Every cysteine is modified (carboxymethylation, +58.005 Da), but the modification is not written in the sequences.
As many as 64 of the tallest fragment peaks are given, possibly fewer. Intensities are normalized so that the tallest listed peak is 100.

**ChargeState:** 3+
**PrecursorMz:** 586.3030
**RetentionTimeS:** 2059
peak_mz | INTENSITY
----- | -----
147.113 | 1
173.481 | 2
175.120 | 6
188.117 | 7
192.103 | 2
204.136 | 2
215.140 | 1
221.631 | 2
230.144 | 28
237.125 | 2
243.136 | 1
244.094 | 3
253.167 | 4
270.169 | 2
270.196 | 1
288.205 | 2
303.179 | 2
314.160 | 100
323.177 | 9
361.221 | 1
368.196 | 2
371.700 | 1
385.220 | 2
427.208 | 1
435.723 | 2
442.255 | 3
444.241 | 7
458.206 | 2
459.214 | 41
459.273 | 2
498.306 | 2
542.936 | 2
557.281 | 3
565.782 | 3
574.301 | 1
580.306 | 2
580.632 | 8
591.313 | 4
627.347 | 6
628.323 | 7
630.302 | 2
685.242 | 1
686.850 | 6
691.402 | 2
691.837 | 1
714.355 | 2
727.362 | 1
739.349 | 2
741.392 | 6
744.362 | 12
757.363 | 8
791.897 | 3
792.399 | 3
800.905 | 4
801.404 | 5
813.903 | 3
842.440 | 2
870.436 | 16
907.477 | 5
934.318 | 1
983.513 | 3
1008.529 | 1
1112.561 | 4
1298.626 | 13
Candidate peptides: {"IRDLENELEADQRR": "99%"}
Modified residues: none | Chemical formula: C71H121N25O27 | Monoisotopic mass: 1755.8864 Da | Precursor error: +0.5 ppm | Share of listed intensity explained: 49% | Backbone bonds with an ion: 11 of 13 | Source protein: Paramyosin (MEDL_24660, A0A8S3RM96) | Position in protein: 746-759 | Protein's organism: Mytilus edulis | Residues whose order the peaks leave open: I1-R2, Q12-R13
Annotation: 175.120 is y1 | 215.140 is internal LE-CO | 221.631 is y3-NH3²⁺ | 230.144 is y3²⁺ | 243.136 is internal LE | 244.094 is internal EN | 253.167 is b2-NH3 | 270.196 is b2 | 323.177 is y5²⁺ | 368.196 is b3-NH3 | 385.220 is b3 | 427.208 is b7-NH3²⁺ | 435.723 is b7²⁺ | 442.255 is y3-NH3 | 444.241 is y7²⁺ | 459.273 is y3 | 498.306 is b4 | 557.281 is y4-NH3 | 565.782 is y9²⁺ | 574.301 is y4 | 580.306 is precursor-H2O³⁺ | 580.632 is precursor-NH3³⁺ | 627.347 is b5 | 628.323 is y5-NH3 | 630.302 is y10²⁺ | 686.850 is y11²⁺ | 741.392 is b6 | 744.362 is y12²⁺ | 757.363 is y6-NH3 | 791.897 is b13²⁺ | 792.399 is b13²⁺ isotope | 813.903 is y13-NH3²⁺ | 842.440 is a7 | 870.436 is b7 | 983.513 is b8 | 1112.561 is b9 | 1298.626 is b11

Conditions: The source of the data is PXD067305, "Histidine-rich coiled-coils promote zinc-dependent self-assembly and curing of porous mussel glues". The sample comes from Mytilus edulis. Proteolysis: trypsin. Instrument used: Orbitrap Fusion.